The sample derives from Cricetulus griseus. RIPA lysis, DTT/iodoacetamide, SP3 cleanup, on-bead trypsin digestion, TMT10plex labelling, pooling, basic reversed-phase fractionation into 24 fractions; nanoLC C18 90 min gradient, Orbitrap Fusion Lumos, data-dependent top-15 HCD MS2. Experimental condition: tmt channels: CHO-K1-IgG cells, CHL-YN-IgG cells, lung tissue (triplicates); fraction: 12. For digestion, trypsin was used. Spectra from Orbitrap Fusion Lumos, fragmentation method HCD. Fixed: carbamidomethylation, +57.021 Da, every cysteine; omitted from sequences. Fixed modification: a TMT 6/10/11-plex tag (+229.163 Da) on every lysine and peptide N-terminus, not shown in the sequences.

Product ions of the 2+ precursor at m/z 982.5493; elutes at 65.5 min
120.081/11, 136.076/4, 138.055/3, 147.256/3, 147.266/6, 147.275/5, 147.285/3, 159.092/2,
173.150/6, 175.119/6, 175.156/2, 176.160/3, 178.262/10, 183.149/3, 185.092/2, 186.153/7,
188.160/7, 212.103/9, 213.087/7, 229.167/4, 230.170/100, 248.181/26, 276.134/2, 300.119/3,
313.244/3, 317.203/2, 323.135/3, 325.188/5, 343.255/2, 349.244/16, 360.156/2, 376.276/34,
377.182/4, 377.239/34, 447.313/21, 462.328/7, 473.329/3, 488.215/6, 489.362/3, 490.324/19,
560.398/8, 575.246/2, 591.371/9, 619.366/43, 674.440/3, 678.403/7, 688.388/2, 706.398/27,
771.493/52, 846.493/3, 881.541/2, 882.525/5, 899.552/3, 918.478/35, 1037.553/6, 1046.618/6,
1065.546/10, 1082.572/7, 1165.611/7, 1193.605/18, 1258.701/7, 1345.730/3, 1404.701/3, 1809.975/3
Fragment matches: 376.276 (y_1), 447.313 (y_2), 560.398 (y_3), 674.440 (y_4), 771.493 (y_5), 899.552 (y_6), 1046.618 (y_7), 1258.701 (y_9), 1345.730 (y_10), 377.239 (b_1), 490.324 (b_2), 619.366 (b_3), 706.398 (b_4), 918.478 (b_6), 1065.546 (b_7), 1193.605 (b_8), 1404.701 (b_10), 882.525 (y_6-NH3), 688.388 (b_4-H2O), 349.244 (a_1), 462.328 (a_2), 591.371 (a_3), 678.403 (a_4), 1037.553 (a_7), 1165.611 (a_8), 185.092 (internal-SP), 212.103 (internal-PN), 213.087 (internal-PD), 276.134 (internal-FQ), 300.119 (internal-SPD), 325.188 (internal-PNI), 360.156 (internal-PDF), 488.215 (internal-PDFQ), 120.081 (immonium F), 230.170 (cleaved tag)
Candidates, best first:
1. FLESPDFQPNIAK: near certain
Molecular formula: C86[13C]8H144N18[15N]2O25
Intensity explained: 79%
Backbone bonds with an ion: 11 of 12
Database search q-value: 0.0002
Precursor neutral mass: 1963.084 Da
Residues the ladder does not order: P5-D6